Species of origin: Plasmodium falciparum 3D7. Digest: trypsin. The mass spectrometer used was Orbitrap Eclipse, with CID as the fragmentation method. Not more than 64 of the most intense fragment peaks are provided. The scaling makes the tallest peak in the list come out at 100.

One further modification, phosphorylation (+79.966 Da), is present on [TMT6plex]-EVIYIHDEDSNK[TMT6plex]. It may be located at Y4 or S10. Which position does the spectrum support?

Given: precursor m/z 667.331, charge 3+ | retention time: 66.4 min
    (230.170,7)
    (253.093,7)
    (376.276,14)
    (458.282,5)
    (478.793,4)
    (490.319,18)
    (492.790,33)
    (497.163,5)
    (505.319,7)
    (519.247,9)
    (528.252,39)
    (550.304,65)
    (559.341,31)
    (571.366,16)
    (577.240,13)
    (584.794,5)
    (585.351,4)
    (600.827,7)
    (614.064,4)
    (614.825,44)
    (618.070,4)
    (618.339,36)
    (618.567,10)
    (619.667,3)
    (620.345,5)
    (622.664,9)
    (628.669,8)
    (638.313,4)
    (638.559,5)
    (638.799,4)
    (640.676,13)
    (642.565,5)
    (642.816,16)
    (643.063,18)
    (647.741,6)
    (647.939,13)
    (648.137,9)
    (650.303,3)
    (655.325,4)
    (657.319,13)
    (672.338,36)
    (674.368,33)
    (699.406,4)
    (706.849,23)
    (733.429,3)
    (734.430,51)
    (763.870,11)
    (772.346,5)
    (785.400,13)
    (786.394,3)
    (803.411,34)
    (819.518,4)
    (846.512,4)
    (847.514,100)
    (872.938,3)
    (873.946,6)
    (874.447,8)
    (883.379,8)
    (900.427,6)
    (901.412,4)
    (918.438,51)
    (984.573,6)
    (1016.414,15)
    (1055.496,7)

Placement on S10 fits b7++ at 550.304, b4+ at 734.430 and b5+ at 847.514; placement on Y4 does not. Site assignment: S10 ([TMT6plex]-EVIYIHDEDS[Phospho]NK[TMT6plex]).

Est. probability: 0.99
Identified fragments:
230.170,cleaved tag
253.093,int(HD)
376.276,y1+
458.282,b2+
490.319,y2+
492.790,b6++
497.163,int(HDED)
528.252,y7-H3PO4++
550.304,b7++
559.341,y3-H3PO4+
571.366,b3+
577.240,y7++
584.794,y8-H3PO4++
614.825,b8++
657.319,y3+
672.338,b9++
674.368,y4-H3PO4+
706.849,b10-H3PO4++
734.430,b4+
763.870,b11-H3PO4++
772.346,y4+
803.411,y5-H3PO4+
819.518,a5+
847.514,b5+
883.379,y5-H2O+
918.438,y6-H3PO4+
984.573,b6+
1016.414,y6+
1055.496,y7-H3PO4+